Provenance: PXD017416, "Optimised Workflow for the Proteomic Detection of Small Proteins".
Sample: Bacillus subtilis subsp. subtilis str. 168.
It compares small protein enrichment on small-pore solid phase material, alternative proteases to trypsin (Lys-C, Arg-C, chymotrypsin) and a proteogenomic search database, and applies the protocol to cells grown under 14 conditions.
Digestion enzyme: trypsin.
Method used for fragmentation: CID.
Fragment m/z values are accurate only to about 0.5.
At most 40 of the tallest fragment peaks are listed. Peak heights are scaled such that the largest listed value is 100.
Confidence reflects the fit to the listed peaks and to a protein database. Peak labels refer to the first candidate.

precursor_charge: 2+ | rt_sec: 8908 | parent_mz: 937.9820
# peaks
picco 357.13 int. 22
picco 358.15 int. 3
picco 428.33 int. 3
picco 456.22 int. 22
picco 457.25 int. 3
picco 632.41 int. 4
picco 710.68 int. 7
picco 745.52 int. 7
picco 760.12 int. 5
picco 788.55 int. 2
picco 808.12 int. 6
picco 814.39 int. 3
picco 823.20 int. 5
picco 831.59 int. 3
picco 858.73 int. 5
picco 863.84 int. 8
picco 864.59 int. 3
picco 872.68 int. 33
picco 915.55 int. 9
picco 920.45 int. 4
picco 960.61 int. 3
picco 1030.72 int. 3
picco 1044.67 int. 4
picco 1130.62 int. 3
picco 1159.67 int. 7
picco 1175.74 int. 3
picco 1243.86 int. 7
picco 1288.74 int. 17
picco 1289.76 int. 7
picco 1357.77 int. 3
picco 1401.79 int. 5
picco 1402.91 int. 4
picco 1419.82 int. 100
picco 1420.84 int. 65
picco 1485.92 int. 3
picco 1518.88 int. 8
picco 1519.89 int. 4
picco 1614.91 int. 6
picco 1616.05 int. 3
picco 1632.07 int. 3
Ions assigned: b3 = 357.13 | b3 isotope = 358.15 | a4 = 428.33 | b4 = 456.22 | b4 isotope = 457.25 | y5 = 632.41 | y12++ = 710.68 | y6 = 745.52 | y13++ = 760.12 | b7-NH3 = 814.39 | b7 = 831.59 | y7 = 858.73 | b15++ = 872.68 | y8 = 915.55 | b8 = 960.61 | y9 = 1044.67 | b10 = 1130.62 | y10 = 1175.74 | b11 = 1243.86 | b12 = 1357.77 | y12-H2O = 1401.79 | y12-H2O isotope = 1402.91 | y12 = 1419.82 | y12 isotope = 1420.84 | b13 = 1485.92 | y13 = 1518.88 | y13 isotope = 1519.89 | y14 = 1632.07
Likeliest peptide: DQLVPFMEGLLNKEEI
P(correct): 99%
PTMs: none
Theoretical neutral mass: 1873.9496 Da
Error: -0.1 ppm
Bond coverage: 12 of 15
Neutral mass: 1873.949 Da